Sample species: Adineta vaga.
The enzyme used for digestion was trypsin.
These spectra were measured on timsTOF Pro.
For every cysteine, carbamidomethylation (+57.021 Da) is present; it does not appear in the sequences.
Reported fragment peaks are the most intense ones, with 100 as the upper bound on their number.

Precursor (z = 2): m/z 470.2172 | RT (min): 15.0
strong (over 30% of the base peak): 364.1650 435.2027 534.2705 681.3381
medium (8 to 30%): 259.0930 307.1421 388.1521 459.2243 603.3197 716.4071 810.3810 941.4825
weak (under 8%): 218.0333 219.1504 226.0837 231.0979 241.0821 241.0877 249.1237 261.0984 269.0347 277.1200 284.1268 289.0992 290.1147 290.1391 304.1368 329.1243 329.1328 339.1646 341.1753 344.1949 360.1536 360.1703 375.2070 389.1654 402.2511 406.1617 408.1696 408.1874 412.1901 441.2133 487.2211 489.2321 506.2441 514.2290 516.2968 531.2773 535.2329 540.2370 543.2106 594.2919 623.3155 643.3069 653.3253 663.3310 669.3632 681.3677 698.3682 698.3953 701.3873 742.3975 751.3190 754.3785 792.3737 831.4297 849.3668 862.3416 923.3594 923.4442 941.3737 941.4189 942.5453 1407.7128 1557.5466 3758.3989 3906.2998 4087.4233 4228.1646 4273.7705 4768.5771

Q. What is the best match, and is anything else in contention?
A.
1. EEFVAGCK: very high, 99%

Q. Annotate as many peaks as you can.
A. 307.1421 -> y2 | 364.1650 -> y3 | 435.2027 -> y4 | 534.2705 -> y5 | 681.3381 -> y6 | 341.1753 -> y6^2 | 810.3810 -> y7 | 259.0930 -> b2 | 406.1617 -> b3 | 290.1147 -> y2-NH3 | 792.3737 -> y7-H2O | 241.0821 -> b2-H2O | 388.1521 -> b3-H2O | 487.2211 -> b4-H2O | 231.0979 -> a2 | 249.1237 -> int EF-CO | 277.1200 -> int EF | 289.0992 -> int AGC

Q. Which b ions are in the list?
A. b2 and b3.

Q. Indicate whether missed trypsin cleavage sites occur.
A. Zero missed sites.

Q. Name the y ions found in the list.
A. y2, y3, y4, y5, y6 and y7.